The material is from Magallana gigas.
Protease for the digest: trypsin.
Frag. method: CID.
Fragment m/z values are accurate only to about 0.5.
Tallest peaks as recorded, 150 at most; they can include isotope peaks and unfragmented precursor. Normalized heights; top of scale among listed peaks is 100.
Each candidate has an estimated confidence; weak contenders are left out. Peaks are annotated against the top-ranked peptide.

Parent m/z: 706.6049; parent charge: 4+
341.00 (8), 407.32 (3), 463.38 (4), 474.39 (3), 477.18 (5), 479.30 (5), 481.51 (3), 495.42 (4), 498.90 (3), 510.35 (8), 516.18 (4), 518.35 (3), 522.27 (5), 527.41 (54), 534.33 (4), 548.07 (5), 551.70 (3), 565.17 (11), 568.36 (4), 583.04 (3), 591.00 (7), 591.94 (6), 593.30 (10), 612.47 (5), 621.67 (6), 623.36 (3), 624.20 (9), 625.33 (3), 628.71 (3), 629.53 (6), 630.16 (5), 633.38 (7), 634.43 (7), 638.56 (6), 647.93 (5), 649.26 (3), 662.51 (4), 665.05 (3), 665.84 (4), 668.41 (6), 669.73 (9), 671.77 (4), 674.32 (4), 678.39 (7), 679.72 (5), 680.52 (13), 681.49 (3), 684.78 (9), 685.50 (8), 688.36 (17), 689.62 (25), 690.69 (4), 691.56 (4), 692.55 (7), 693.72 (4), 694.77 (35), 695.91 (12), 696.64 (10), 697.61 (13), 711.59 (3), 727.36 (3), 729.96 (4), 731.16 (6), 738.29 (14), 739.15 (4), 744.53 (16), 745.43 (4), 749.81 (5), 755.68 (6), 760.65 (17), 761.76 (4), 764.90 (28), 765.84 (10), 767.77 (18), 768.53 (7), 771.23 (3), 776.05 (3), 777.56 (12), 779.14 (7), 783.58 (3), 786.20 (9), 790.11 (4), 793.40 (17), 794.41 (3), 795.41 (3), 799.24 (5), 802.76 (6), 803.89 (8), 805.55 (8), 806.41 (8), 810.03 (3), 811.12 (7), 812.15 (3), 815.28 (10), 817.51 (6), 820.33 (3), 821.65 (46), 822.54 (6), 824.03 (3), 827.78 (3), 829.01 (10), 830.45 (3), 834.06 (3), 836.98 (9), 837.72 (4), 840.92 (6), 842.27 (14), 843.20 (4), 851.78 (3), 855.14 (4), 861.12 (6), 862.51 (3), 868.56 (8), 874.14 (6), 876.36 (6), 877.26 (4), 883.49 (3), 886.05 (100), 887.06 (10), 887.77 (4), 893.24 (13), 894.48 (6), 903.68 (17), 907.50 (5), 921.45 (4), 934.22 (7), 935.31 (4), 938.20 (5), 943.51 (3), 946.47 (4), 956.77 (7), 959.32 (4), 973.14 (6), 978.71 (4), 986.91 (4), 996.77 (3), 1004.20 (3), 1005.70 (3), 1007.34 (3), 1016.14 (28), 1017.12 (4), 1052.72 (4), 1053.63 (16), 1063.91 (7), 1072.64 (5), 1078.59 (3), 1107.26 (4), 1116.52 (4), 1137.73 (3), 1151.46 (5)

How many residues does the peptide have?
24 residues long.

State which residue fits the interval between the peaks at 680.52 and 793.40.
gap=112.88; residue=leucine or isoleucine (L/I); residue mass=113.08

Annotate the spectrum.
- y(3), 407.32
- y(5), 593.30
- y(6), 680.52
- y(6)^2, 341.00
- y(7), 793.40
- y(9), 1053.63
- y(9)^2, 527.41
- b(7), 805.55
- b(13)^2, 764.90
- b(14)^2, 821.65
- b(15)^2, 886.05
- b(17)^2, 1016.14
- a(7), 777.56
- y(6) 13C, 681.49
- y(7) 13C, 794.41

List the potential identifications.
KHTLPDLPYDYNALEPYISADIM[Oxidation]K
Conf.: very strong, 99%

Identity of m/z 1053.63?
You are looking at y(9) at m/z 1053.63, which corresponds to the last 9 residues (PYISADIMK), charge 1+.

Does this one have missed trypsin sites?
Yes: after K1 (1 in all).